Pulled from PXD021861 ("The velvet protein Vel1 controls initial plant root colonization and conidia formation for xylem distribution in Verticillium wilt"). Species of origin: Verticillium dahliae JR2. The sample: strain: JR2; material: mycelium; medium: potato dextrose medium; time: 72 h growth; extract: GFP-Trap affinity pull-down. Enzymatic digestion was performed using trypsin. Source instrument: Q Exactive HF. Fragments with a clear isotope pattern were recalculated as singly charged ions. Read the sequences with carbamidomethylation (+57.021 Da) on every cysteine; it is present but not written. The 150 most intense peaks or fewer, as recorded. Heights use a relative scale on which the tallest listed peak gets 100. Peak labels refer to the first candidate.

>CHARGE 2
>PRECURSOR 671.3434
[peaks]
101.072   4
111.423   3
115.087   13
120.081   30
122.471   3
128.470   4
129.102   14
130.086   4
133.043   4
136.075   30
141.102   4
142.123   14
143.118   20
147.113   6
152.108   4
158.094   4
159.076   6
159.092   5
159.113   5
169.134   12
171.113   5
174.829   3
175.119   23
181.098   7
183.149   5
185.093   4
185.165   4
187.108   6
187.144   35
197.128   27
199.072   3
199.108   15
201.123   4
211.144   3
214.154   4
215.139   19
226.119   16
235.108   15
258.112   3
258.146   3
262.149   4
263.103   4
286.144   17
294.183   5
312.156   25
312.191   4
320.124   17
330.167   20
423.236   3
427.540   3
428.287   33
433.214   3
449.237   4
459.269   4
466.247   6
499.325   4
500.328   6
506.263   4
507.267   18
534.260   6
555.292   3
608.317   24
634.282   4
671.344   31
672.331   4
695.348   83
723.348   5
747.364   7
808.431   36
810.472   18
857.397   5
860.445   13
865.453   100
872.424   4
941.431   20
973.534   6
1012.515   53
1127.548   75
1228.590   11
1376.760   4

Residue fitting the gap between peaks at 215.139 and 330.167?
Measured gap 115.028 versus residue mass 115.027: a match to aspartate (D).

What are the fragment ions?
y1 +R	175.119
y4 +GFQ	507.267
y5 +T	608.317
y6 +S	695.348
y7 +L	808.431
y8 +G	865.453
y9 +F	1012.515
y10 +D	1127.548
y11 +T	1228.590
b2 +LT	215.139
b3 +D	330.167
b5 +FG	534.260
y1-17	158.094
b2-18	197.128
b3-18	312.156
a2	187.144
a5	506.263
precursor^2	671.344
internal GL-28	143.118
internal TG	159.076
internal GL	171.113
internal LS	201.123
internal DF-28	235.108
internal GLS	258.146
internal DF	263.103
internal DFG	320.124
imm(Q)	101.072
imm(F)	120.081

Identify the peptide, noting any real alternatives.
LTDFGLSTGFQR (0.99)

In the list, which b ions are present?
b2, b3 and b5.

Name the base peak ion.
Ion: y8. m/z: 865.453. Corresponds to the last 8 residues (GLSTGFQR), charge 1+.